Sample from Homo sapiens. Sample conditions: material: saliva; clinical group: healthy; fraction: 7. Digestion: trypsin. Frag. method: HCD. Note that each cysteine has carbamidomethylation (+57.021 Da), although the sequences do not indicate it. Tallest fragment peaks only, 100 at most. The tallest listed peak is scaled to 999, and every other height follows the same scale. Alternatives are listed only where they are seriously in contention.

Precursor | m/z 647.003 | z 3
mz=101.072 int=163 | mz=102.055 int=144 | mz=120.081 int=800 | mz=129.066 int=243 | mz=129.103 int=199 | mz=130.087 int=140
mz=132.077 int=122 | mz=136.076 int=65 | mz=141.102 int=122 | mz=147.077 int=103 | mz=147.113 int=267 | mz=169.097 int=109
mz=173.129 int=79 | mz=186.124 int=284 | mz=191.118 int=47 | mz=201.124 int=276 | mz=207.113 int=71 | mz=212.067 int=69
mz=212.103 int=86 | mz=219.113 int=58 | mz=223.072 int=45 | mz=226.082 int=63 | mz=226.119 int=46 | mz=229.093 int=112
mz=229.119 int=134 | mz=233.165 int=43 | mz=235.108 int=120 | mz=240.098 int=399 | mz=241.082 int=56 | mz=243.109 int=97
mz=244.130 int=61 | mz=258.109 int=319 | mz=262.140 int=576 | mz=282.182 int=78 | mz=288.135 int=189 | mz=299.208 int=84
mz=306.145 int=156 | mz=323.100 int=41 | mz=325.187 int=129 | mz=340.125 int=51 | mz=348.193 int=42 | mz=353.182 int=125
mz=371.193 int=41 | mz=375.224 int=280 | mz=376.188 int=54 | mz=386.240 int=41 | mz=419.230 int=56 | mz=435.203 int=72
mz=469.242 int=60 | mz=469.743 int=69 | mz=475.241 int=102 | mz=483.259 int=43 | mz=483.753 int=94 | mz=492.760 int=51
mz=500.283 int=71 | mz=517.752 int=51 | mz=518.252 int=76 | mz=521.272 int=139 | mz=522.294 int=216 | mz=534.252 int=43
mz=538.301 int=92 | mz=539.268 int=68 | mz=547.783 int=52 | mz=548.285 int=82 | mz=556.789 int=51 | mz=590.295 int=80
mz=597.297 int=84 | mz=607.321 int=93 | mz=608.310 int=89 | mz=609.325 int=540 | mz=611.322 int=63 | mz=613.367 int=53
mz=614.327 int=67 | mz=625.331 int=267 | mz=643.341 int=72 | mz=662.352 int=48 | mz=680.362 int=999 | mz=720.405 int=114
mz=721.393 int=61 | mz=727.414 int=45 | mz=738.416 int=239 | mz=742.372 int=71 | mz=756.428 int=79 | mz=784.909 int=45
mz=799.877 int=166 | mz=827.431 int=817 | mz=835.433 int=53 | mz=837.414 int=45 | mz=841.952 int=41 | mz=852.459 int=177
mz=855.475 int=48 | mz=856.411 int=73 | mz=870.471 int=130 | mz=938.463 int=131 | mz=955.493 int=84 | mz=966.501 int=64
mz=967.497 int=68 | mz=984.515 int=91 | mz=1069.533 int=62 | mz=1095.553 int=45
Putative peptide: EQIMVLNNK(ac)FASFIDK - secure, 99%
Molecular formula: C88H139N21O26S
Intensity explained: 58%
Protein match: Keratin, type II cytoskeletal 1b (KRT77, Q7Z794)
Residues: 166-181
Precursor neutral mass: 1937.987 Da
Peak assignments: 101.072 is imm Q; 102.055 is a1; 120.081 is imm F; 129.103 is y1-H2O; 130.087 is y1-NH3; 147.113 is y1; 191.118 is internal FA-CO; 201.124 is internal ID-CO; 207.113 is internal SF-CO; 219.113 is internal FA; 229.093 is internal NN; 229.119 is internal ID; 235.108 is internal SF; 240.098 is b2-H2O; 241.082 is b2-NH3; 244.130 is y2-H2O; 258.109 is b2; 262.140 is y2; 288.135 is internal FAS-H2O; 306.145 is internal FAS; 348.193 is internal SFI; 353.182 is b3-H2O; 371.193 is b3; 375.224 is y3; 376.188 is internal FID; 419.230 is internal ASFI; 522.294 is y4; 547.783 is b9-H2O²⁺; 548.285 is b9-NH3²⁺; 556.789 is b9²⁺; 609.325 is y5; 662.352 is y6-H2O; 680.362 is y6; 784.909 is y13²⁺; 827.431 is y7; 1095.553 is b9-NH3